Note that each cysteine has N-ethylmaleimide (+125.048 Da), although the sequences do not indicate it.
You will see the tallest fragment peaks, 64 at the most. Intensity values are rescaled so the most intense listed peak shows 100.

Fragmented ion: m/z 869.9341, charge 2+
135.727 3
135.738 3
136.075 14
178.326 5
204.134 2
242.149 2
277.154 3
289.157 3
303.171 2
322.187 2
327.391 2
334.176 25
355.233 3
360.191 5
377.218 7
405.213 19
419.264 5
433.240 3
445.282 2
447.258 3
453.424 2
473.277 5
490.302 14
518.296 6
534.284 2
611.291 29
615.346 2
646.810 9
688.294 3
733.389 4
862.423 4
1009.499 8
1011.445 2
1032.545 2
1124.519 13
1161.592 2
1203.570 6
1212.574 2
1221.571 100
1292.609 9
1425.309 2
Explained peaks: y2 +GK (204.13), y4 +TQ (433.24), y5 +T (534.28), y7 +AQ (733.39), y8 +E (862.42), y9 +F (1009.50), y10 +D (1124.52), y11 +P (1221.57), y11^2 (611.29), y12 +A (1292.61), y12^2 (646.81), b3 +LGY (334.18), b4 +I (447.26), b5 +A (518.30), b6 +P (615.35), y11-H2O (1203.57), a4 (419.26), a5 (490.30), internal-YI (277.15), internal-GYIA (405.21), internal-PDFEAQ (688.29), imm Y (136.08)
Peptide call: LGYIAPDFEAQTTQGK
Estimated confidence: 50%
Other possibilities: LGYLAPDFEAQTTQGK [50%]
These differ only by I and L, which have the same mass.

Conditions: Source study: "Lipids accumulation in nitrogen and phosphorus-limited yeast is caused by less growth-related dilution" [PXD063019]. The study covers Yarrowia lipolytica and Rhodotorula toruloides. Sample conditions: strain: IFO0880; material: cells; method: label-free data-dependent acquisition, Orbitrap Fusion Lumos. The sample was digested using trypsin. The data were collected using HCD fragmentation.